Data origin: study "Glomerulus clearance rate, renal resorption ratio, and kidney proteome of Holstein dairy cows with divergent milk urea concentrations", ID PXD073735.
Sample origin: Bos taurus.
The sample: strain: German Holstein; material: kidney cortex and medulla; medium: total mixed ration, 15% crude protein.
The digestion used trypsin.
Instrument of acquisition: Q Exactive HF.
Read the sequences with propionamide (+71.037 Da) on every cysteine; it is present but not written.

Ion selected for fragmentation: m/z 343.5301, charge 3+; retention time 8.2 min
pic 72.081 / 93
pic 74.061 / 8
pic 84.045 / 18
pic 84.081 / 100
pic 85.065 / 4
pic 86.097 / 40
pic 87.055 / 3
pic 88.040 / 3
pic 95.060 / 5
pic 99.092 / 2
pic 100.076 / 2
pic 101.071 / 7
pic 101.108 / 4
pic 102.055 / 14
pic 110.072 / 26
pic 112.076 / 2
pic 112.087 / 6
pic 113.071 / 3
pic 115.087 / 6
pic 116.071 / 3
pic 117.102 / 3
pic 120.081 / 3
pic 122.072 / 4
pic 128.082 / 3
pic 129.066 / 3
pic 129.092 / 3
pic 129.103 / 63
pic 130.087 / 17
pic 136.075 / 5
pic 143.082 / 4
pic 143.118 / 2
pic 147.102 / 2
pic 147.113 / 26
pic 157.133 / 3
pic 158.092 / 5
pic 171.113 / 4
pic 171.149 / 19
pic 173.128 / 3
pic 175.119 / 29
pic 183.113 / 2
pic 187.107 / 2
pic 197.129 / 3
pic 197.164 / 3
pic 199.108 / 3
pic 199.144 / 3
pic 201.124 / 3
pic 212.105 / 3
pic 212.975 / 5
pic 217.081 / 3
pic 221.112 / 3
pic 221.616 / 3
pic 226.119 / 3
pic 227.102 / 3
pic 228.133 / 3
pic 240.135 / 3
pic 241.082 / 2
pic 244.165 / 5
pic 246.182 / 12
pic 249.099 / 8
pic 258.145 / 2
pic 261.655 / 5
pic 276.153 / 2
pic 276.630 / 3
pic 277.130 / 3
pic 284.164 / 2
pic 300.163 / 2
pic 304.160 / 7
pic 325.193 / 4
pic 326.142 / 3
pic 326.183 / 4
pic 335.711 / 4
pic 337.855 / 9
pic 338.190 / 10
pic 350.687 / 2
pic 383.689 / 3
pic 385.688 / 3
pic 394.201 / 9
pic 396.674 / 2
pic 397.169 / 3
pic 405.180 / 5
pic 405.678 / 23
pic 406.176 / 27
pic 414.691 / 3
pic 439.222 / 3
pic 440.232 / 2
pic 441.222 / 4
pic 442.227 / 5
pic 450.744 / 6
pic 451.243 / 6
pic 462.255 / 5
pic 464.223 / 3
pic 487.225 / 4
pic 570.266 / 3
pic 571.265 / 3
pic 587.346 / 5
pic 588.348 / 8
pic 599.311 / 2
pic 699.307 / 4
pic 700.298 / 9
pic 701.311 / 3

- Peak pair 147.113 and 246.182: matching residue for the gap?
  Peak-to-peak difference 99.069; matches valine (V), residue mass 99.068.

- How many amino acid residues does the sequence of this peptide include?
  Its length is 9 residues.

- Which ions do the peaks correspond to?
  {"immonium V": 72.081, "y1^2": 74.061, "immonium E-H2O": 84.045, "immonium K-NH3": 84.081, "immonium L/I": 86.097, "a1": 101.108, "immonium E": 102.055, "immonium H": 110.072, "y1-H2O": 129.103, "y1-NH3": 130.087, "y1": 147.113, "y2": 246.182, "b5^2": 284.164, "y5^2": 300.163, "prec-NH3^3": 337.855, "prec-NH3^3 M+1": 338.190, "y6^2": 350.687, "b7-NH3^2": 383.689, "y7-NH3^2": 385.688, "y7^2": 394.201, "y8-NH3^2": 442.227, "y8^2": 450.744, "y8^2 M+1": 451.243, "y4": 462.255, "y5": 599.311}

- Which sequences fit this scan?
  1) KLSTHSEVK (prob. 99%)

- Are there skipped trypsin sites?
  1, on the C-terminal side of K1.